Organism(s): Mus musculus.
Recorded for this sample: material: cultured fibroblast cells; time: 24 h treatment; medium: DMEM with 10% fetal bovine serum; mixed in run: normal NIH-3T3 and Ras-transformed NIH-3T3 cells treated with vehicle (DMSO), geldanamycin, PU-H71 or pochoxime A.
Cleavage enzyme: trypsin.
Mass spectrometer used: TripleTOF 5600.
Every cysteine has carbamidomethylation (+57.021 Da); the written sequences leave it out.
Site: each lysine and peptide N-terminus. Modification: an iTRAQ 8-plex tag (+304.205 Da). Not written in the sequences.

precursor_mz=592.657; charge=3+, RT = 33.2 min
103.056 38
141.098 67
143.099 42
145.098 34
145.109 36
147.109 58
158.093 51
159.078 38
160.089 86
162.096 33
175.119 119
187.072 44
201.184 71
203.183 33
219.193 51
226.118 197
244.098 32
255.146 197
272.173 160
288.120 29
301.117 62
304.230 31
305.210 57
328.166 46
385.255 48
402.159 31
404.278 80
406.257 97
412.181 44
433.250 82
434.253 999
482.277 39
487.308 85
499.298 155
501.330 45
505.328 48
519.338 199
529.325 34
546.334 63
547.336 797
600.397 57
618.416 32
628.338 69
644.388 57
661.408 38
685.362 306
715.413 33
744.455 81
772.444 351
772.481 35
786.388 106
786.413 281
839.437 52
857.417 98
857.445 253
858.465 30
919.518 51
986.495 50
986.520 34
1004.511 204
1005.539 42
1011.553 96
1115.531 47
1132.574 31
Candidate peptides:
#1 ELPQFATGENLPR 0.99
Modified residues: only the fixed ones
Elemental formula: C72[13C]7H126N21[15N]O24
Backbone bonds with an ion: 12 of 12
Protein's organism: Mus musculus
Stretches of unproven order: none
Ions assigned:
ion	m/z
b1	434.25
b2	547.34
b4	772.44
y6	685.36
y7	786.41
y8	857.45
y9	1004.51
a2	519.34
y2-NH3	255.15
int PQ	226.12
y2	272.17
y4	499.30
y1	175.12
a1	406.26
a4	744.46
y5	628.34
b3	644.39
tag ion	305.21
y8-H2O	839.44
b5	919.52
y1-NH3	158.09
y9-H2O	986.50
y3	385.26
y10-NH3	1115.53
int GE	187.07
y4-NH3	482.28
b2-H2O	529.33
y10	1132.57
int TGEN	402.16
int TGE	288.12